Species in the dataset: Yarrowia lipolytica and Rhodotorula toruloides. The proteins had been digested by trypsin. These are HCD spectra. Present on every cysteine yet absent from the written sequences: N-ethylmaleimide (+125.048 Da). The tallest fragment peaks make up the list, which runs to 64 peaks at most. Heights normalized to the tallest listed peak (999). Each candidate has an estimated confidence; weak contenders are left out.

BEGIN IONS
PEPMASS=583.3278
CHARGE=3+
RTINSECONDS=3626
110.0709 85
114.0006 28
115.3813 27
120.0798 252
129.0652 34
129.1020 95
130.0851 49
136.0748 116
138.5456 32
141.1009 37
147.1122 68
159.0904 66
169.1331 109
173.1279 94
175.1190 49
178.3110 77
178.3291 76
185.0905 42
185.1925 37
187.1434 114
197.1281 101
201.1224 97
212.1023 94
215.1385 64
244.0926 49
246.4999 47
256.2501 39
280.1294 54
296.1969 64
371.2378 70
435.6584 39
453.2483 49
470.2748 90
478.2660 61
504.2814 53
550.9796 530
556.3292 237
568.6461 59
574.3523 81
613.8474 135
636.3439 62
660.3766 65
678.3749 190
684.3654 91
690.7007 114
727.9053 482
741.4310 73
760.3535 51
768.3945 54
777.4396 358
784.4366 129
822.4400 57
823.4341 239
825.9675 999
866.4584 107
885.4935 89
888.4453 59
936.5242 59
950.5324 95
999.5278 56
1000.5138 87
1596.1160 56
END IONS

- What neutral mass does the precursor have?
  The m/z less the proton mass (1.00728), all multiplied by 3, is 1746.962 Da.

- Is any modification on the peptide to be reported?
  No, none to report.

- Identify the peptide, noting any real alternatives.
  {"PPVVEDLTRPLTPTGR": "secure, 99%"}

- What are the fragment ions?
  y(1) (175.1190) | y(7) (741.4310) | y(10)^2 (556.3292) | y(11)^2 (613.8474) | y(12)^2 (678.3749) | y(13)^2 (727.9053) | y(14)^2 (777.4396) | y(15)^2 (825.9675) | y(15)^3 (550.9796) | b(9)^2 (504.2814) | internal-PVV (296.1969)